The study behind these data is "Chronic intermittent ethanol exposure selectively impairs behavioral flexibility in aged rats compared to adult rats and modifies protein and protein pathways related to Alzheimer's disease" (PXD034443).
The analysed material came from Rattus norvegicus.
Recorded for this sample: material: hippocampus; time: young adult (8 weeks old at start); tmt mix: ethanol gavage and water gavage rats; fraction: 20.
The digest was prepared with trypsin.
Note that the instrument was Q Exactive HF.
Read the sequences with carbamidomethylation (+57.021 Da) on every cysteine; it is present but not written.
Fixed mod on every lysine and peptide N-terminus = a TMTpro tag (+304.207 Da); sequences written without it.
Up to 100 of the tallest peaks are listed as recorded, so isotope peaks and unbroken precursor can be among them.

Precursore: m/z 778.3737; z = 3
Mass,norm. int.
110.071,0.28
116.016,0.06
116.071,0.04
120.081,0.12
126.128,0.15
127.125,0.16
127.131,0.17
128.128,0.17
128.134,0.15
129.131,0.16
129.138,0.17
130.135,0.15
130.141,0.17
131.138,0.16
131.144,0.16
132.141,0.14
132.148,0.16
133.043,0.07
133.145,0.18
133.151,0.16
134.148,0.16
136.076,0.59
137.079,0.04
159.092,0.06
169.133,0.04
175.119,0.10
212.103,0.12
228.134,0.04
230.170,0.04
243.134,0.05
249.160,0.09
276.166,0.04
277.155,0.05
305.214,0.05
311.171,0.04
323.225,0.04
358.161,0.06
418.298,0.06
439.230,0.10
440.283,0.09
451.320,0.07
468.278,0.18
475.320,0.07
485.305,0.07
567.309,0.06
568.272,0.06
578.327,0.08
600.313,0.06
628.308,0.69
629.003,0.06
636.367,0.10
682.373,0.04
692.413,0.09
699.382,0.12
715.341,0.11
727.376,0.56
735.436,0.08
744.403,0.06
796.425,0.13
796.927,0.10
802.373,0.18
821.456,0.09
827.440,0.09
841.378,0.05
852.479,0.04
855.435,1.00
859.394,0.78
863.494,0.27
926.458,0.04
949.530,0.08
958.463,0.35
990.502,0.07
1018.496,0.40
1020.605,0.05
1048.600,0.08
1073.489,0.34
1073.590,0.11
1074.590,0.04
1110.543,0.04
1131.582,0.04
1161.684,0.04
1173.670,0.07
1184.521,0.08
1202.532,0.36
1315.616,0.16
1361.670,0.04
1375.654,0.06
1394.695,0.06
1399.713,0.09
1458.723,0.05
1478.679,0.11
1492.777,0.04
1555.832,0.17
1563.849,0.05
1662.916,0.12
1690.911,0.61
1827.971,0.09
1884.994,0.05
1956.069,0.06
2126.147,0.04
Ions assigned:
ion	m/z
y1 +R	175.119
y2 +T	276.166
y3 +Y	439.230
y4 +E	568.272
y5 +F	715.341
y6 +S	802.373
y7 +G	859.394
y8 +V	958.463
y9 +D	1073.489
y10 +E	1202.532
y11 +L	1315.616
y12 +Y	1478.679
b1 +Y	468.278
b2 +C	628.308
b3 +V	727.376
b4 +Q	855.435
b5 +Y	1018.496
b6 +L	1131.582
b8 +ED	1375.654
y7-H2O	841.378
y10-H2O	1184.521
a1	440.283
a2	600.313
a3	699.382
a4	827.440
a5	990.502
int(VQ)	228.134
int(LE)	243.134
int(YL-CO)	249.160
int(YL)	277.155
int(LED)	358.161
imm(F)	120.081
imm(C(cam))	133.043
imm(Y)	136.076
cleaved tag	305.214
reporter	126.128
reporter	127.125
reporter	127.131
reporter	128.128
reporter	128.134
reporter	129.131
reporter	129.138
reporter	130.135
reporter	130.141
reporter	131.138
reporter	131.144
reporter	132.141
reporter	132.148
reporter	133.145
reporter	133.151
reporter	134.148
imm(Y) M+1	137.079
Leading candidate: YCVQYLEDVGSFEYTR
Reliability: 0.99
Modifications: only the fixed ones
Formula: C99[13C]7H154N22[15N]2O33S
Calculated monoisotopic mass: 2332.1006 Da
Explained intensity: 70%
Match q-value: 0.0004
From protein: Geranylgeranyl pyrophosphate synthase (Ggps1, Q6F596)
Stretches of unproven order: none